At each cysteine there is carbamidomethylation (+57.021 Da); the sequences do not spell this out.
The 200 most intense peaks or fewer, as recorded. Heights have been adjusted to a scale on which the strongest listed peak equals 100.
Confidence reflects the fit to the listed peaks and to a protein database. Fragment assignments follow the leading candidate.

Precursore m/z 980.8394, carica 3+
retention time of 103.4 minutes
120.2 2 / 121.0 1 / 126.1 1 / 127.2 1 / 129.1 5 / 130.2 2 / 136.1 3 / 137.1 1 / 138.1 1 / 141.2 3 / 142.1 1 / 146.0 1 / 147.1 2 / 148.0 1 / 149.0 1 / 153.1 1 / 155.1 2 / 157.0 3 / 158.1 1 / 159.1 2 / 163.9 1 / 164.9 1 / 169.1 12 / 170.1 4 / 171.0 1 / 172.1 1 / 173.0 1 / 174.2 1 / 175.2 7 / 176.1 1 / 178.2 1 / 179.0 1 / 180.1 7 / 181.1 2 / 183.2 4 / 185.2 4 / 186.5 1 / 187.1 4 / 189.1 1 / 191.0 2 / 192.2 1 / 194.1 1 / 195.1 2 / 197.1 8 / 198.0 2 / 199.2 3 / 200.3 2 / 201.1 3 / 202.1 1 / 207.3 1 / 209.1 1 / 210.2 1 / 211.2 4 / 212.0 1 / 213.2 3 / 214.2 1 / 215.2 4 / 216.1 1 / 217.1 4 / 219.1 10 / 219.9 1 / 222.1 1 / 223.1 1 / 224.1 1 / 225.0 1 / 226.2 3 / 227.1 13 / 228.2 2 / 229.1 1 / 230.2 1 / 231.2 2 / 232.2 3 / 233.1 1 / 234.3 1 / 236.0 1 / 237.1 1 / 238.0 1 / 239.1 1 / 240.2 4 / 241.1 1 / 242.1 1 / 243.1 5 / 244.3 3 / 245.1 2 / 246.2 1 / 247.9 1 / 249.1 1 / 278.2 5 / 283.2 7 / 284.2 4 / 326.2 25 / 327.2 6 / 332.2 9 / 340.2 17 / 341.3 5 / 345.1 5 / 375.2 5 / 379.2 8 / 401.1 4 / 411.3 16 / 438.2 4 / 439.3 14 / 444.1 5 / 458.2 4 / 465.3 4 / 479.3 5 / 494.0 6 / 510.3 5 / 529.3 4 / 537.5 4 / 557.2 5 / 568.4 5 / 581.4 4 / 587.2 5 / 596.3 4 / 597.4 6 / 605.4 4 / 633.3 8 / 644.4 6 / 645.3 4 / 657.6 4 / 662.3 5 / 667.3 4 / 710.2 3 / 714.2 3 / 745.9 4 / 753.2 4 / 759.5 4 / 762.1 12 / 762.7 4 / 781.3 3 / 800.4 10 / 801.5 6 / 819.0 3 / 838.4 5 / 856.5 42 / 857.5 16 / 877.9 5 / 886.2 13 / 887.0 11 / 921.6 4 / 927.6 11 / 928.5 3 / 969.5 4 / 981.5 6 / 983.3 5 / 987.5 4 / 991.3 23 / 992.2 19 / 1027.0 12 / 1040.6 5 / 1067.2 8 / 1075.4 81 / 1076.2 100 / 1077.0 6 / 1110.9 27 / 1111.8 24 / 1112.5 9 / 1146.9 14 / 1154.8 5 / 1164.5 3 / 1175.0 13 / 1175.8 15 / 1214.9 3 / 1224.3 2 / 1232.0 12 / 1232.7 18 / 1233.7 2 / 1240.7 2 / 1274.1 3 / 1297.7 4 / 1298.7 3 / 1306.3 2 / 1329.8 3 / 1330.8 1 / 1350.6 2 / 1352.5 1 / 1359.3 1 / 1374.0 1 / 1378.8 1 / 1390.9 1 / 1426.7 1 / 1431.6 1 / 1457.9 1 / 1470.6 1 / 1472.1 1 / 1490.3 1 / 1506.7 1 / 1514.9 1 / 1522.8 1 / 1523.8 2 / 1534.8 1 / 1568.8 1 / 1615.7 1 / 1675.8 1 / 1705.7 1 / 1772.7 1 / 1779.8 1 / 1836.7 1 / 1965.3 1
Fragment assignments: 175.2 (y1 +R), 232.2 (y2 +G), 644.4 (y5 +WIL), 800.4 (y6 +R), 886.2 (y16(2+)), 991.3 (y18(2+) +PL), 1027.0 (y19(2+) +A), 1075.4 (y20(2+) +P), 1110.9 (y21(2+) +A), 1175.0 (y23(2+) +GA), 1232.0 (y24(2+) +N), 219.1 (b2 +FA), 332.2 (b3 +L), 479.3 (b4 +M[Oxidation]), 1297.7 (y11-H2O), 201.1 (b2-H2O), 633.3 (b6-NH3), 1040.6 (b11-NH3), 801.5 (y6 iso1)
Candidate: FALM[Oxidation]NGAAPAPLPAASELTDADRWILGR [99%]
Mods: oxidation on M4
Molecular formula: C131H206N36O39S
Monoisotopic mass: 2939.4964 Da
Share of listed intensity explained: 25%
Bond coverage: 13 of 27
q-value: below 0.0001
Protein's organism: Mycolicibacterium smegmatis
Order not shown by the fragments: F1-A2, G6-A7, P11-L12, P13-D22, W24-L26

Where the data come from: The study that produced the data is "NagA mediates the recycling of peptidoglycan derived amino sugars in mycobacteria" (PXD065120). The biological material was derived from Mycolicibacterium smegmatis. Conditions of this sample: material: whole cells; medium: Middlebrook 7H9; time: mid-exponential phase (OD600 0.8); genotype: wild type. Protein digestion was performed with trypsin. Acquired on Orbitrap Fusion. Fragment m/z values are accurate only to about 0.5.